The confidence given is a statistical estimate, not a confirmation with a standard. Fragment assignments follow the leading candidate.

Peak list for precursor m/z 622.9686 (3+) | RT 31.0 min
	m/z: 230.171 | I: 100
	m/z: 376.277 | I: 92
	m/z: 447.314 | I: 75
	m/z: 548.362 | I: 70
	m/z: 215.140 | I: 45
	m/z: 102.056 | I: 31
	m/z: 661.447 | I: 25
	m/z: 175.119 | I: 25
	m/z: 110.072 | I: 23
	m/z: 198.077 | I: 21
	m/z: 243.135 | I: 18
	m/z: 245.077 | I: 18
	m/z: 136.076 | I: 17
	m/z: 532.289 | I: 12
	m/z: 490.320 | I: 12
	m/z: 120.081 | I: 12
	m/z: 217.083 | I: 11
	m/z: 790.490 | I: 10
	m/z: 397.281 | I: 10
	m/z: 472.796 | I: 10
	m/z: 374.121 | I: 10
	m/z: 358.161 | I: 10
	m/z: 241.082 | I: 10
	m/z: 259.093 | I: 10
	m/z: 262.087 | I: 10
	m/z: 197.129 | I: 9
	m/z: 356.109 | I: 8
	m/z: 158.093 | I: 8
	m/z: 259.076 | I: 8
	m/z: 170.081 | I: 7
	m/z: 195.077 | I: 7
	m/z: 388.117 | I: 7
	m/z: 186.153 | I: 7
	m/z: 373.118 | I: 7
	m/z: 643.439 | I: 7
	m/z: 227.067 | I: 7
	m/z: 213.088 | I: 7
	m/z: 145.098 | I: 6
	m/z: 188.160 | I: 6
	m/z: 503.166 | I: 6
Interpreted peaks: 230.171 = intact tag; 376.277 = y1; 447.314 = y2; 548.362 = y3; 215.140 = a2; 102.056 = imm E; 661.447 = y4; 243.135 = b2; 245.077 = internal ED; 217.083 = internal ED-28; 790.490 = y5; 374.121 = internal EDE; 358.161 = b3; 241.082 = internal EE-18; 259.093 = internal EE; 262.087 = internal M[+15.9949]N; 356.109 = internal EDE-18; 643.439 = y4-18; 227.067 = internal ED-18; 503.166 = internal EDEE
Putative IDs:
1. LEDEEEM[+15.9949]NAELTAK[+229.1629], 99%
Mods: oxidation on M7 and a TMT 6/10/11-plex tag on K14
Explained intensity: 72%
Neutral mass: 1865.884 Da
Residues the ladder does not order: L1-E2, E4-A9

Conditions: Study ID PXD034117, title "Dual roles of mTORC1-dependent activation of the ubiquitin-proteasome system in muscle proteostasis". Taxonomy: Mus musculus. Conditions of this sample: material: skeletal muscle. The peptides result from digestion with trypsin. Measurements were performed with Q Exactive HF as the instrument.